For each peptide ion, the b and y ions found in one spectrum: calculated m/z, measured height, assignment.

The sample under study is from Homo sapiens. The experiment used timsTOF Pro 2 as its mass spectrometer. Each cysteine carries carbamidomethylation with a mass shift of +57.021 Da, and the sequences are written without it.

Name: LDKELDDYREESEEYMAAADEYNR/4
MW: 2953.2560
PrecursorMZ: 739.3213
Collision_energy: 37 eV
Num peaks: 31
357.213 368 b3
419.688 324 y7(2+)
452.225 414 y3
455.207 287 y8(2+)
486.256 294 b4
581.268 611 y4
599.340 220 b5
602.259 484 y10(2+)
639.304 287 b10(2+)
696.295 899 y5
703.825 328 b11(2+)
714.367 174 b6
747.341 271 b12(2+)
767.332 999 y6
811.863 598 b13(2+)
829.394 230 b7
838.369 902 y7
839.339 368 y14(2+)
876.384 635 b14(2+)
909.406 692 y8
957.916 815 b15(2+)
992.457 224 b8
1023.436 147 b16(2+)
1040.447 140 y9
1058.954 250 b17(2+)
1094.473 214 b18(2+)
1148.558 110 b9
1178.469 304 y19(2+)
1235.011 30 y20(2+)
1406.643 200 b11
1622.718 200 b13

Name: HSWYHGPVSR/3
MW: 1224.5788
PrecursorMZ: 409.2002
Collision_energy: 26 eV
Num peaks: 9
262.151 775 y2
361.219 537 y3
411.178 367 b3
458.272 999 y4
515.294 517 y5
574.241 489 b4
652.353 619 y6
711.300 428 b5
815.416 238 y7

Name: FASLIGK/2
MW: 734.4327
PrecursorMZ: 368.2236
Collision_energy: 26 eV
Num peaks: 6
204.134 352 y2
317.218 610 y3
430.302 172 y4
517.334 677 y5
532.313 236 b5
588.372 999 y6

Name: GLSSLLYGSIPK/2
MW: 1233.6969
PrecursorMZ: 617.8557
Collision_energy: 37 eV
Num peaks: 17
244.166 535 y2
258.145 550 b3
345.177 822 b4
357.250 449 y3
444.282 540 y4
458.261 288 b5
501.303 500 y5
571.345 232 b6
664.366 999 y6
734.408 106 b7
777.451 842 y7
791.430 217 b8
878.462 333 b9
890.535 616 y8
977.567 500 y9
1064.599 863 y10
1088.599 50 b11

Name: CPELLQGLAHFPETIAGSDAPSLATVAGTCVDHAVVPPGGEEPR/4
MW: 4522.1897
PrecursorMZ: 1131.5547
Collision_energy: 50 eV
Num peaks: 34
387.133 369 b3
401.214 784 y3
500.217 449 b4
613.301 369 b5
633.819 550 b11(2+)
741.353 375 y7
741.360 523 b6
746.866 188 b13(2+)
797.390 764 b14(2+)
798.381 282 b7
838.405 503 y8
853.932 623 b15(2+)
888.920 456 y17(2+)
889.451 999 b16(2+)
911.466 463 b8
924.439 557 y18(2+)
937.474 375 y9
961.477 510 b18(2+)
973.973 764 y19(2+)
982.503 657 b9
1018.991 758 b19(2+)
1024.497 60 y20(2+)
1036.542 603 y10
1054.510 476 b20(2+)
1107.579 375 y11
1208.600 838 y24(2+)
1238.612 349 b24(2+)
1244.118 315 y25(2+)
1266.630 382 b11
1363.683 60 b12
1373.659 691 y28(2+)
1374.189 503 b27(2+)
1409.177 436 y29(2+)
1593.773 355 b14

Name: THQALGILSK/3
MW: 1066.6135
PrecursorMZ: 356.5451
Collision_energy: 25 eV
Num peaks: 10
234.145 666 y2
239.114 500 b2
347.229 999 y3
367.172 845 b3
438.210 429 b4
460.313 448 y4
517.334 461 y5
551.294 615 b5
608.315 397 b6
630.419 320 y6

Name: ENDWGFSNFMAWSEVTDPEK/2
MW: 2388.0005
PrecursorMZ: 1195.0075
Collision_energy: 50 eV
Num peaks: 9
373.208 791 y3
545.199 860 b4
589.283 999 y5
602.221 999 b5
749.289 624 b6
904.426 736 y8
1090.505 555 y9
1161.542 736 y10
1439.651 958 y12

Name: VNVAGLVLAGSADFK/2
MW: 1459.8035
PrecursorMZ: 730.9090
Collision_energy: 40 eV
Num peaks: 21
214.119 284 b2
294.181 370 y2
313.187 378 b3
384.224 326 b4
409.208 251 y3
441.246 310 b5
480.245 329 y4
554.330 359 b6
567.277 138 y5
624.299 258 y6
653.398 168 b7
695.336 340 y7
766.482 277 b8
808.420 999 y8
894.541 82 b10
907.488 528 y9
1020.572 318 y10
1077.594 453 y11
1148.631 183 y12
1247.699 146 y13
1361.742 34 y14

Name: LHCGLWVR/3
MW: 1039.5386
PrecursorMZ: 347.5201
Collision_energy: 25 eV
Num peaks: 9
251.150 334 b2
274.187 424 y2
411.181 801 b3
460.267 929 y3
468.202 999 b4
573.351 179 y4
581.286 272 b5
630.372 74 y5
790.403 280 y6

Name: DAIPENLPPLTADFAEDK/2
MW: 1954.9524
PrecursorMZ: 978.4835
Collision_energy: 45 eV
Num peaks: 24
262.140 115 y2
300.155 375 b3
391.182 76 y3
397.208 114 b4
462.219 71 y4
526.251 114 b5
609.288 186 y5
640.294 309 b6
724.315 174 y6
753.378 777 b7
795.352 201 y7
850.430 158 b8
896.400 192 y8
1009.484 107 y9
1060.567 98 b10
1106.536 163 y10
1161.615 71 b11
1203.589 999 y11
1232.652 96 b12
1316.673 87 y12
1430.716 77 y13
1494.747 50 b14
1559.759 45 y14
1656.812 25 y15

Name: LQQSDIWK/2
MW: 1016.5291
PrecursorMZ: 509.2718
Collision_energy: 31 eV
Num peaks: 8
333.192 520 y2
370.208 414 b3
446.276 552 y3
561.303 617 y4
572.267 666 b5
648.335 569 y5
776.394 999 y6
904.452 349 y7

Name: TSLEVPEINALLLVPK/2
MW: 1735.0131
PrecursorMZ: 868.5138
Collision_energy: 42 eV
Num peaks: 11
244.166 999 y2
431.214 583 b4
530.282 310 b5
867.566 507 y8
869.461 689 b8
980.650 333 y9
983.504 356 b9
1054.542 288 b10
1206.746 484 y11
1305.814 386 y12
1393.794 431 b13

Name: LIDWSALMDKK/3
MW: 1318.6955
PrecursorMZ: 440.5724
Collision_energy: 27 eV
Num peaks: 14
275.208 447 y2
342.202 367 b3
390.235 247 y3
489.758 381 y8(2+)
521.275 472 y4
547.271 360 y9(2+)
603.813 519 y10(2+)
615.314 301 b5
634.359 668 y5
686.351 323 b6
705.396 618 y6
792.428 999 y7
978.508 272 y8
1093.535 276 y9

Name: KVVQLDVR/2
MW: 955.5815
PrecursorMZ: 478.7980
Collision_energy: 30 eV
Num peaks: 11
228.171 160 b2
274.187 84 y2
327.239 116 b3
455.298 227 b4
502.298 191 y4
568.382 56 b5
630.357 626 y5
683.409 162 b6
729.425 999 y6
782.477 100 b7
828.494 413 y7